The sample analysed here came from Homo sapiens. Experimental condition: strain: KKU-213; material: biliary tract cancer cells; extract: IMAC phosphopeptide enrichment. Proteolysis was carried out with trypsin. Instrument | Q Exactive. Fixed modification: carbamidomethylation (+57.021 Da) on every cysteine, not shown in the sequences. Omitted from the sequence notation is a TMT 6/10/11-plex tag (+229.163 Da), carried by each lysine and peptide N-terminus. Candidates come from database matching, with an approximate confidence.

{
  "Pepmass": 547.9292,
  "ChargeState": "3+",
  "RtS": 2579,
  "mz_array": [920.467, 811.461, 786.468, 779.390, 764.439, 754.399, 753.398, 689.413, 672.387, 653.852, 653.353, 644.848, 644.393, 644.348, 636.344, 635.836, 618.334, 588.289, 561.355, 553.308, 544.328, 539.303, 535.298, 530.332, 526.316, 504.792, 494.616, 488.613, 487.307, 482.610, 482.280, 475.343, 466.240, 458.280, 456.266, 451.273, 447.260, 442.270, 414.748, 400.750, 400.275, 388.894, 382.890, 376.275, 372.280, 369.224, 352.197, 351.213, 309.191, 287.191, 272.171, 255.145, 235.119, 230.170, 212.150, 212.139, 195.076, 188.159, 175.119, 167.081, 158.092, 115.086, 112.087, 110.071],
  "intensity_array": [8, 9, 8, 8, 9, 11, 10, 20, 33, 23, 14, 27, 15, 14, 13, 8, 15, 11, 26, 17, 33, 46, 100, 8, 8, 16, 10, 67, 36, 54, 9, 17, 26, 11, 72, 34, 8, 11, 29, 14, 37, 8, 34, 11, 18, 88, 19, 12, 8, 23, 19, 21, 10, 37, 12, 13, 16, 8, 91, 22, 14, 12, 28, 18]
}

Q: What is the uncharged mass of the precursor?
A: 1640.766 Da, the result of (m/z minus 1.00728) times 3.

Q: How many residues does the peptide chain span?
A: It contains 12 residues.

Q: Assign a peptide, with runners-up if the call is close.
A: GLSGQRT(ph)PS(ph)PPR, 99%

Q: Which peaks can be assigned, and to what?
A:
112.087  imm(R-NH3)
158.092  y1-NH3
175.119  y1
230.170  intact tag
255.145  y2-NH3
272.171  y2
287.191  b1
351.213  y3-H2O
352.197  y3-NH3
369.224  y3
372.280  a2
400.275  b2
414.748  b6++
456.266  b7-H3PO4++
487.307  b3
504.792  b8-H3PO4++
526.316  b4-H2O
535.298  y5-H3PO4
544.328  b4
588.289  b9-H3PO4++
644.393  a5
672.387  b5
811.461  b6-NH3

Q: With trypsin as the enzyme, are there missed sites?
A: Uncut after R6; total 1.

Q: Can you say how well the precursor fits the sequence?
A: Using the theoretical m/z of 547.9286, one obtains an error of +1.1 ppm.

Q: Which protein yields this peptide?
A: Rootletin (CROCC, Q5TZA2), residues 486 to 497.

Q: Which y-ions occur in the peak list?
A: y1, y2 and y3.